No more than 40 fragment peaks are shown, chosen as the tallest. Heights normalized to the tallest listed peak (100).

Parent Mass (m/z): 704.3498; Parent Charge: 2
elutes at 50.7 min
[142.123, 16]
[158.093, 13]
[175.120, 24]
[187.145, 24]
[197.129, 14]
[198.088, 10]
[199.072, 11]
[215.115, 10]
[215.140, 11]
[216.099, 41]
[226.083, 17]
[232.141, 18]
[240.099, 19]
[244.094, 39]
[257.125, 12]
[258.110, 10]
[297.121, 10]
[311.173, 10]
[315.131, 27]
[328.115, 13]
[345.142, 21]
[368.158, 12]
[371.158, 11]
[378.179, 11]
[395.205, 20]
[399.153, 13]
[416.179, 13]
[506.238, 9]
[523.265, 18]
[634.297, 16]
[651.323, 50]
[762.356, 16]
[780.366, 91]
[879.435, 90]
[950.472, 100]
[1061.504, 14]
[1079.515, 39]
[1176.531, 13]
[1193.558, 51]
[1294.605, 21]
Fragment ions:
175.120: y1
232.141: y2
395.205: y3
523.265: y4
651.323: y5
780.366: y6
879.435: y7
950.472: y8
1079.515: y9
1193.558: y10
1294.605: y11
215.140: b2
158.093: y1-NH3
215.115: y2-NH3
378.179: y3-NH3
506.238: y4-NH3
634.297: y5-NH3
762.356: y6-H2O
1061.504: y9-H2O
197.129: b2-H2O
311.173: b3-H2O
187.145: a2
198.088: internal TN-H2O
216.099: internal TN
226.083: internal NE-H2O
240.099: internal EQ-H2O
244.094: internal NE
257.125: internal QQ
258.110: internal EQ
297.121: internal NEA-H2O
315.131: internal NEA
345.142: internal TNE
416.179: internal TNEA
Assignment: ITNEAVEQQYGR (confident, 99%)
Molecular formula: C59H94N18O22 | Monoisotopic mass: 1406.6790 Da | Precursor mass error: +4.3 ppm | Bonds covered: 11 of 11 | Species: Desulfitobacterium hafniense

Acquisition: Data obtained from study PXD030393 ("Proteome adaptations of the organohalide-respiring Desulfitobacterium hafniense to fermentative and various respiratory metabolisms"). The sample was taken from Desulfitobacterium hafniense DCB-2. Sample conditions: strain: DCB-2; material: cells; extract: OFF-Gel peptide fraction; fraction: 02. Digestion protease: trypsin. Instrument: Orbitrap Fusion Lumos; fragmentation: HCD.